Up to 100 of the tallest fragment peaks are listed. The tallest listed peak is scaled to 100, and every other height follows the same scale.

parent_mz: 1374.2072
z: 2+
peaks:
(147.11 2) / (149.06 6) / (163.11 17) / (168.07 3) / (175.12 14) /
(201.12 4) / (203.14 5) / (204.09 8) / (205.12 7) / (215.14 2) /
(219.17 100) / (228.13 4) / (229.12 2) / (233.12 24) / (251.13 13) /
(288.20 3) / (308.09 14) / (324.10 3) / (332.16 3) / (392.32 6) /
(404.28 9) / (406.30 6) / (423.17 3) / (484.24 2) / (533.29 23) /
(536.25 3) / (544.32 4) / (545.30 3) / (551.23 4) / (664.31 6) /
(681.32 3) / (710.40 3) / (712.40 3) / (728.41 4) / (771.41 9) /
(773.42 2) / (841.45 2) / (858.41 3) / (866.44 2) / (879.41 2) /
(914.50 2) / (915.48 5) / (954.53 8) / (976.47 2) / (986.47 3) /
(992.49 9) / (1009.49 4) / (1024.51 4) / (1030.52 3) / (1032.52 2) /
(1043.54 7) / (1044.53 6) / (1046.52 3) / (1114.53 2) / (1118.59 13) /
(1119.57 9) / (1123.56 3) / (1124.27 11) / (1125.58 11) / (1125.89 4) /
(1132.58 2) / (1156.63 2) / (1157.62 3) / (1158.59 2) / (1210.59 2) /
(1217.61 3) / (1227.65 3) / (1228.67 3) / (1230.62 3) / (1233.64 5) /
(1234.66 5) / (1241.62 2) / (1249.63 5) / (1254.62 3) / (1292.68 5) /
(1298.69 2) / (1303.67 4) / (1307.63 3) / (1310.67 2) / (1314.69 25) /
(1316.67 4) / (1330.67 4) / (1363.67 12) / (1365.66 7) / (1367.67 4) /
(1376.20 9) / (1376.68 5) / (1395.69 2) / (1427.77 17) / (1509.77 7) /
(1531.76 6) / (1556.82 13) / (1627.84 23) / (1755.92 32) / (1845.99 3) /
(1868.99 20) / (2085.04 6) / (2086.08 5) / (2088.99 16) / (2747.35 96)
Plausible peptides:
  YC[+57.0215]VQLSQIQAQ[+0.9840]ISALEEQLQQIR | almost certain, 99%
Elemental formula: C118H195N33O40S
Protein match: Keratin, type I cytoskeletal 10 (KRT10, P13645)
Location: 400-422
Measured neutral mass: 2746.400 Da
Residues the ladder does not order: S6-Q7, E17-L19
Assignments: y1+ at 175.12 | y2+ at 288.20 | b2+ at 324.10 | b3+ at 423.17 | y4+ at 544.32 | b4+ at 551.23 | b5+ at 664.31 | b7+ at 879.41 | y7+ at 914.50 | b8+ at 992.49 | y8+ at 1043.54 | y9+ at 1156.63 | y10+ at 1227.65 | y22++ at 1292.68 | y11+ at 1314.69 | y12+ at 1427.77 | y13+ at 1556.82 | y14+ at 1627.84 | y15+ at 1755.92 | y16+ at 1868.99

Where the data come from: Sample species: Homo sapiens. Recorded for this sample: material: kidney glomeruli (laser-microdissected, FFPE biopsy); clinical group: primary focal segmental glomerulosclerosis. Digestion enzyme: trypsin. Instrument for these spectra: Q Exactive.